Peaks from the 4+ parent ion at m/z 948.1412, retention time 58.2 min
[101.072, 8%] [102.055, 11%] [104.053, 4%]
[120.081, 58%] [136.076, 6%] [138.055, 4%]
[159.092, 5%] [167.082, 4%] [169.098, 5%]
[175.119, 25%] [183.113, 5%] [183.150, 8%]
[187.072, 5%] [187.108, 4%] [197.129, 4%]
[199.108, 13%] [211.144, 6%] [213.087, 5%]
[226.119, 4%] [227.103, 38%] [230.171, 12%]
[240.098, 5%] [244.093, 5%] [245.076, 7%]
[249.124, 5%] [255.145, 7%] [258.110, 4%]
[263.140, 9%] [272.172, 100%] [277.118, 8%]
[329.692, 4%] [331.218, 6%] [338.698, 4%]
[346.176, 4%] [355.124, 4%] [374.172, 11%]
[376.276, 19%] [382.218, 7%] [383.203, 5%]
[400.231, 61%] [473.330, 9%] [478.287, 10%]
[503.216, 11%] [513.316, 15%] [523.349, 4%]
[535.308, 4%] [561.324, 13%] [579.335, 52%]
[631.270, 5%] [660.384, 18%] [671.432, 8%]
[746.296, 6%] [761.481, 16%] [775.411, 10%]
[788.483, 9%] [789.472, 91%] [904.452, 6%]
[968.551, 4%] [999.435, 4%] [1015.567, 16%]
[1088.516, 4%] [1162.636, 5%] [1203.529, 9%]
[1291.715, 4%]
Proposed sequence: [+229.1629]-TFTPLPEFEQDEDDGEVT[+79.9663]EDS[+79.9663]DEDFIQPR 99%
Share of listed intensity explained: 84%
Bonds covered: 13 of 28
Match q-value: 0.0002
Species: Mus musculus
Labelled peaks: y1 175.119, y2 272.172, y3 400.231, y4 513.316, y5 660.384, y6 775.411, y7 904.452, b1 331.218, b2 478.287, b3 579.335, b5 789.472, b7 1015.567, b8 1162.636, y2-17 255.145, y3-18 382.218, y3-17 383.203, y10-98 1203.529, b3-18 561.324, a5 761.481, internal-PL-28 183.150, internal-GE 187.072, internal-TP 199.108, internal-PL 211.144, internal-QP 226.119, internal-PE 227.103, internal-EQ-18 240.098, internal-QD 244.093, internal-DE 245.076, internal-FT 249.124, internal-EQ 258.110, internal-EF 277.118, internal-FTP 346.176, internal-PEF 374.172, internal-PEFE 503.216, internal-PEFEQ 631.270, internal-PEFEQD 746.296, imm Q 101.072, imm E 102.055, imm F 120.081, whole tag 230.171

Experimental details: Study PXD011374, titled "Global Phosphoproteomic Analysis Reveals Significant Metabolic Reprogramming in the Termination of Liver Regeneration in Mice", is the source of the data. The sample originates from Mus musculus. Recorded for this sample: material: liver; extract: phosphopeptides (IMAC enrichment). Digest: trypsin. Measured on Q Exactive Plus (HCD).